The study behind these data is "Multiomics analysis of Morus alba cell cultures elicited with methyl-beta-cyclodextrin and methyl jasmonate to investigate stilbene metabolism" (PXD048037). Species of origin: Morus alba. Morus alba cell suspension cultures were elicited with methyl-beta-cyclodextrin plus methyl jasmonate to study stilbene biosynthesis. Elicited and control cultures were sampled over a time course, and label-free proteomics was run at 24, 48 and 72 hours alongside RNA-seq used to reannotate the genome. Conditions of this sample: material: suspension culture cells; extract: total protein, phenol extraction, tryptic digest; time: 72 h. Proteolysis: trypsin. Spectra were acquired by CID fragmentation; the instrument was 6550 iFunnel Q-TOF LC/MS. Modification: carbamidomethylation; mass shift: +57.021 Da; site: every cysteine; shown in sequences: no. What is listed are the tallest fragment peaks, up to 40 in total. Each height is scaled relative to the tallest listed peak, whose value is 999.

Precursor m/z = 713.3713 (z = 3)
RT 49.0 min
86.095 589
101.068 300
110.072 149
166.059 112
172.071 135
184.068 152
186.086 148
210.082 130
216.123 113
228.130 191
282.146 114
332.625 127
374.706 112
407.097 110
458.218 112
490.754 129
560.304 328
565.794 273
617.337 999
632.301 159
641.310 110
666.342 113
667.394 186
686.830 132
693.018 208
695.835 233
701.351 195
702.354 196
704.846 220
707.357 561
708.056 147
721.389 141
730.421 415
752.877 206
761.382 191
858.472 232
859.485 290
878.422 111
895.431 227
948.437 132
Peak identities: 560.30 [y5] | 617.34 [y6] | 730.42 [y7] | 858.47 [y8] | 565.79 [y11^2+] | 186.09 [b2] | 707.36 [b7] | 895.43 [b9] | 704.85 [b14^2+] | 761.38 [b15^2+] | 632.30 [b13-NH3^2+] | 695.84 [b14-H2O^2+] | 752.88 [b15-NH3^2+] | 172.07 [internal NG] | 86.10 [imm(L/I)] | 110.07 [imm(H)]
Assignment: ANAEHALSTLNGTQLGGQSIR (confidence 90%)
Modified residues: none; Molecular formula: C88H148N30O32; Intensity explained: 58%; Cleavages seen: 8 of 20; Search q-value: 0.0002; Protein match: Polyadenylate-binding protein RBP45 (L484_017833, W9QQ20)